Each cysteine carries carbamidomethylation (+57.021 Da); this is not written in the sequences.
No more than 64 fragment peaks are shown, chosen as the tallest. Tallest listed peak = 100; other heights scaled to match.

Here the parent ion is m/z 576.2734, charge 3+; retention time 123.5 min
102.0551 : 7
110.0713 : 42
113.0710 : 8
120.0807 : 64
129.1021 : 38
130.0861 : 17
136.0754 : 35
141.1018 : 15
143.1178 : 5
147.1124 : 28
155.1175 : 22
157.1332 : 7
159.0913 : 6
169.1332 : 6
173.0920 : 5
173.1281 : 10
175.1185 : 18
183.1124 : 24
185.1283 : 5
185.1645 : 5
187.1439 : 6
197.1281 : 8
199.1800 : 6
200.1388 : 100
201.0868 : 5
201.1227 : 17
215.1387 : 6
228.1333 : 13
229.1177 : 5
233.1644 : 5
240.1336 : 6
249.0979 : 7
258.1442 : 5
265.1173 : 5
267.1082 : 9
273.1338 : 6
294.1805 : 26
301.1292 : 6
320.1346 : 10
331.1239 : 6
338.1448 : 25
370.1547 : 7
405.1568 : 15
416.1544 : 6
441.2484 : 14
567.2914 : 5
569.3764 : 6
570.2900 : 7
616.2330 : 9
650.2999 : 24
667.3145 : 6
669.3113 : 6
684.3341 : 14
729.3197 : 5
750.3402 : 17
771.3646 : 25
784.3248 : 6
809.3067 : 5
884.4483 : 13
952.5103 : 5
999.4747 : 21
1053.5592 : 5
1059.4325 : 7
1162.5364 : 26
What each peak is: -
Top hit: unidentified

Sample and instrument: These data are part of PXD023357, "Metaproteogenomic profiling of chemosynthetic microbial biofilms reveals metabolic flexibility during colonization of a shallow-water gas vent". Experimental condition: organism: microbial mat metagenome (Epsilon- and Gammaproteobacteria); material: filamentous microbial biofilm; setting: shallow-water marine gas vent, about 3 m depth; extract: total protein, Laemmli buffer and urea, in-gel trypsin digest; method: label-free nanoLC-MS/MS, C18, Q Exactive HF, data-dependent acquisition. For digestion, trypsin was used.